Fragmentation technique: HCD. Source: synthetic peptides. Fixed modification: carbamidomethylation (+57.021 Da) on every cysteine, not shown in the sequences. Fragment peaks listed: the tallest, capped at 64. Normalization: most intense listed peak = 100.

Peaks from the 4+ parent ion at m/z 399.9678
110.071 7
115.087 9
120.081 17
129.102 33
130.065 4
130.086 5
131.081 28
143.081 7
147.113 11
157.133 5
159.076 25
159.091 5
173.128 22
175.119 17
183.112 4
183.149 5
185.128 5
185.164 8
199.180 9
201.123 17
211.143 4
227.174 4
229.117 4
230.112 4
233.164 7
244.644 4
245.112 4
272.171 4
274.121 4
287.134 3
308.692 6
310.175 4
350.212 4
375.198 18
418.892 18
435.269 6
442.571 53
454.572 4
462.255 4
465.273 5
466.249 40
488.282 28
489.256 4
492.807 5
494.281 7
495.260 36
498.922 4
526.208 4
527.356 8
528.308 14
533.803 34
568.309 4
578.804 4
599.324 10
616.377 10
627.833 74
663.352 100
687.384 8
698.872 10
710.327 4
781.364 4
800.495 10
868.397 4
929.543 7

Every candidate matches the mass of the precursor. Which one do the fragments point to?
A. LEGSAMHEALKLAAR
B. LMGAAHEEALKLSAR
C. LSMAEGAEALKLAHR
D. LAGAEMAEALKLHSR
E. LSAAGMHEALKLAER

Option E.

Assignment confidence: 99%
Fragment ions: y1 175.119; y3 375.198; y4 488.282; y4++ 244.644; y5 616.377; y5++ 308.692; y7 800.495; y8 929.543; y8++ 465.273; y9++ 533.803; y10++ 599.324; y11++ 627.833; y11+++ 418.892; y12++ 663.352; y12+++ 442.571; y13++ 698.872; y13+++ 466.249; y14+++ 495.260; b2 201.123; b9 868.397; y2-NH3 287.134; b2-H2O 183.112; a2 173.128; int. AA-CO 115.087; int. SA-CO 131.081; int. AA 143.081; int. AL-CO 157.133; int. SA 159.076; int. AL 185.128; int. SAA 230.112; H immonium 110.071